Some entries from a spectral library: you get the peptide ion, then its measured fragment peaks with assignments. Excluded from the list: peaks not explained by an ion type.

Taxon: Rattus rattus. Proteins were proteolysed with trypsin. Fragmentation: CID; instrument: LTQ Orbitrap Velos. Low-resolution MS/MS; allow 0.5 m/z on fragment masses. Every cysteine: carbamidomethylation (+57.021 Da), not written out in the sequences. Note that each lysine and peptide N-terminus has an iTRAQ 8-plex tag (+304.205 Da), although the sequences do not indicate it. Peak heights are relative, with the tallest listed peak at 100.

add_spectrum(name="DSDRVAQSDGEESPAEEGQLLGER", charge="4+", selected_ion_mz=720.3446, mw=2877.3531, peaks=[(304.37, 14, "y(2)"), (343.33, 9, "y(3)-H2O"), (361.24, 100, "y(3)"), (362.25, 22, "y(3) iso1"), (420.39, 7, "b(1)"), (474.35, 85, "y(4)"), (475.31, 22, "y(4) iso1"), (587.44, 31, "y(5)"), (588.41, 14, "y(5) iso1"), (639.97, 11, "b(9)^2"), (732.85, 9, "b(11)^2"), (755.54, 8, "y(7)-NH3"), (772.54, 41, "y(7)"), (773.52, 17, "y(7) iso1"), (797.58, 17, "b(12)^2"), (832.26, 33, "b(13)-H2O^2"), (841.24, 61, "b(13)^2"), (901.68, 23, "y(8)"), (902.61, 10, "y(8) iso1"), (925.33, 14, "b(15)^2"), (989.83, 19, "b(16)^2"), (1030.62, 11, "y(9)"), (1031.79, 6, "y(9) iso1"), (1146.86, 11, "b(19)^2"), (1203.25, 19, "b(20)^2")])
Confidence: 0.99

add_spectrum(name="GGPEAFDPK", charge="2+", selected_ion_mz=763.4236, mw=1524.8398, peaks=[(362.34, 2, "b(1)"), (419.33, 4, "b(2)"), (451.37, 4, "y(1)"), (530.33, 5, "y(2)-H2O"), (548.39, 81, "y(2)"), (549.37, 13, "y(2) iso1"), (645.40, 5, "b(4)"), (716.46, 4, "b(5)"), (717.42, 1, "b(5) iso1"), (960.57, 1, "b(7)-H2O"), (978.57, 100, "b(7)"), (979.52, 35, "b(7) iso1")])
Confidence: 0.99

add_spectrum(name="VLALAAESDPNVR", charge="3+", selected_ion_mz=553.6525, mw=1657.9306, peaks=[(243.30, 10, "y(4)^2"), (294.92, 9, "b(3)^2"), (351.33, 32, "b(4)^2"), (388.36, 9, "y(3)"), (404.38, 15, "b(1)"), (422.37, 71, "b(6)^2"), (435.38, 21, "y(8)-H2O^2"), (444.26, 13, "y(8)^2"), (479.97, 16, "y(9)^2"), (485.29, 95, "y(4)"), (486.66, 78, "b(7)^2"), (517.41, 20, "b(2)"), (521.45, 21, "b(8)-H2O^2"), (530.39, 9, "b(8)^2"), (588.18, 79, "b(9)^2"), (600.34, 100, "y(5)"), (601.32, 29, "y(5) iso1"), (687.39, 89, "y(6)"), (688.42, 25, "y(6) iso1"), (701.54, 61, "b(4)"), (702.55, 20, "b(4) iso1"), (743.20, 43, "b(12)^2"), (772.66, 82, "b(5)"), (773.53, 17, "b(5) iso1"), (798.44, 23, "y(7)-H2O"), (799.49, 10, "y(7)-H2O iso1"), (816.49, 50, "y(7)"), (817.48, 23, "y(7) iso1"), (843.64, 27, "b(6)"), (844.70, 11, "b(6) iso1"), (869.48, 21, "y(8)-H2O"), (887.50, 28, "y(8)"), (888.53, 15, "y(8) iso1"), (1174.73, 12, "b(9)")])
Confidence: 0.90

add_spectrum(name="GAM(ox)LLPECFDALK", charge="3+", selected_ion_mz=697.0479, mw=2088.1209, peaks=[(451.40, 47, "y(1)"), (529.41, 3, "y(6)^2"), (564.44, 26, "y(2)"), (565.43, 4, "y(2) iso1"), (580.35, 12, "b(3)"), (581.36, 2, "b(3) iso1"), (635.49, 11, "y(3)"), (636.55, 3, "y(3) iso1"), (642.56, 48, "y(8)^2"), (728.09, 10, "b(10)^2"), (750.58, 13, "y(4)"), (751.54, 3, "y(4) iso1"), (763.72, 28, "b(11)^2"), (806.57, 100, "b(5)"), (807.54, 31, "b(5) iso1"), (820.19, 10, "b(12)^2 or y(11)-H2O^2"), (897.66, 4, "y(5)"), (898.76, 2, "y(5) iso1"), (1032.65, 4, "b(7)"), (1057.60, 2, "y(6)"), (1192.70, 2, "b(8)"), (1283.69, 9, "y(8)"), (1284.66, 6, "y(8) iso1")])
Confidence: 0.99

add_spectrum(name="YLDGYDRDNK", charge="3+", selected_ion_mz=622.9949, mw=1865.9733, peaks=[(418.88, 22, "y(4)^2"), (434.32, 3, "y(1)-NH3"), (440.36, 8, "a(1)"), (451.37, 10, "y(1)"), (468.30, 22, "b(1)"), (469.45, 4, "b(1) iso1"), (548.38, 4, "y(2)-NH3"), (557.82, 4, "y(6)^2"), (565.40, 17, "y(2)"), (566.48, 6, "y(2) iso1"), (581.39, 9, "b(2)"), (586.45, 100, "y(7)^2"), (643.96, 6, "y(8)^2"), (652.09, 12, "b(8)^2"), (680.49, 5, "y(3)"), (696.45, 72, "b(3)"), (697.45, 22, "b(3) iso1"), (700.52, 21, "y(9)^2"), (836.56, 3, "y(4)"), (1031.62, 11, "b(6)"), (1032.56, 5, "b(6) iso1")])
Confidence: 0.99

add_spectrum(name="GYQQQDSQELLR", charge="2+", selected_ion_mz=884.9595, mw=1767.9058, peaks=[(362.38, 13, "b(1)"), (401.37, 7, "y(3)"), (497.33, 10, "a(2)"), (525.29, 12, "b(2)"), (530.31, 5, "y(4)"), (653.38, 19, "b(3)"), (654.54, 8, "b(3) iso1"), (727.46, 6, "y(6)-H2O"), (745.51, 100, "y(6)"), (746.50, 30, "y(6) iso1"), (781.55, 15, "b(4)"), (860.52, 13, "y(7)"), (909.55, 12, "b(5)"), (988.61, 13, "y(8)"), (1024.59, 72, "b(6)"), (1025.59, 22, "b(6) iso1"), (1098.65, 5, "y(9)-H2O"), (1099.64, 8, "y(9)-NH3"), (1116.67, 13, "y(9)"), (1117.66, 6, "y(9) iso1"), (1227.59, 7, "y(10)-NH3"), (1244.68, 14, "y(10)"), (1245.78, 5, "y(10) iso1"), (1368.69, 10, "b(9)"), (1369.66, 6, "b(9) iso1"), (1407.73, 10, "y(11)"), (1408.73, 7, "y(11) iso1"), (1464.71, 70, "b(10)-NH3"), (1465.74, 45, "b(10)-NH3 iso1"), (1481.74, 6, "b(10)"), (1594.81, 9, "b(11)")])
Confidence: 0.99